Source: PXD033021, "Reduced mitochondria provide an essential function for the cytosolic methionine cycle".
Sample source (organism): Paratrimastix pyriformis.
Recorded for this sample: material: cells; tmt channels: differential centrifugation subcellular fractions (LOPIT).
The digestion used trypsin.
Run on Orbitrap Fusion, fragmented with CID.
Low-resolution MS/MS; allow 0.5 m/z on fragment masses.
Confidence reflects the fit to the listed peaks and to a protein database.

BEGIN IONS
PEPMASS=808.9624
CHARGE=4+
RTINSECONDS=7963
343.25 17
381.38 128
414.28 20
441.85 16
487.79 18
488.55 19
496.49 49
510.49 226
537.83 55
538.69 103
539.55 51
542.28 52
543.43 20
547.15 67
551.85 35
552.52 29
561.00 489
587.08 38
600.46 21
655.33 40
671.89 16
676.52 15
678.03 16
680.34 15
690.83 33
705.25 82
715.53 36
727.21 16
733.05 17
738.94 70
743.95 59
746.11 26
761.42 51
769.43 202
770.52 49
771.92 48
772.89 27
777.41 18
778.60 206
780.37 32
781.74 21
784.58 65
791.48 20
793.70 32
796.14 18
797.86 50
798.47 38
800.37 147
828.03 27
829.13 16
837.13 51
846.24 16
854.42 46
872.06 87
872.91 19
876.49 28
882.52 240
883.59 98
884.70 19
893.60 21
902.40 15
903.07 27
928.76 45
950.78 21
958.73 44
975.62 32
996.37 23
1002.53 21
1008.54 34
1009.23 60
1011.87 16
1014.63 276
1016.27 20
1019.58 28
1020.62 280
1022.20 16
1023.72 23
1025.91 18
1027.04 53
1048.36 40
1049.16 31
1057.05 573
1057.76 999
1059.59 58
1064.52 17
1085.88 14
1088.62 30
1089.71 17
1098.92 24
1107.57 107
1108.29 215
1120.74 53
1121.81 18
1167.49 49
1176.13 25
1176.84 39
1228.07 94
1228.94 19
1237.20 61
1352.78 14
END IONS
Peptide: (+229.16)-LAQLNIHTPC(+57.02)ISLINQVLVDK(+229.16)NDR (confident, 99%)
Modified residues: a TMT 6/10/11-plex tag on the N-terminus, carbamidomethylation on C10 and a TMT 6/10/11-plex tag on K21
Error: +1.2 ppm
Matched intensity: 50%
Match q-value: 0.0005
Source protein: Carbamate kinase (PAPYR_6208, A0ABQ8UFR7)
Precursor neutral mass: 3231.820 Da
What each peak is: 381.38: y4²⁺; 510.49: b7²⁺; 542.28: b3; 543.43: b3+i; 561.00: b8²⁺; 655.33: b4; 705.25: y16³⁺; 761.42: y4; 769.43: b5; 770.52: b5+i; 778.60: y18-H2O³⁺; 872.06: y13²⁺; 876.49: y5; 882.52: b6; 883.59: b6+i; 928.76: y14²⁺; 975.62: y6; 1008.54: y15²⁺; 1014.63: b16-H2O²⁺ or b23-H2O³⁺; 1019.58: b7; 1020.62: b23³⁺; 1023.72: b16²⁺; 1057.05: y16²⁺; 1088.62: y7; 1089.71: y7+i; 1107.57: y17²⁺; 1176.13: y18²⁺; 1228.07: b20-H2O²⁺ or b20-NH3²⁺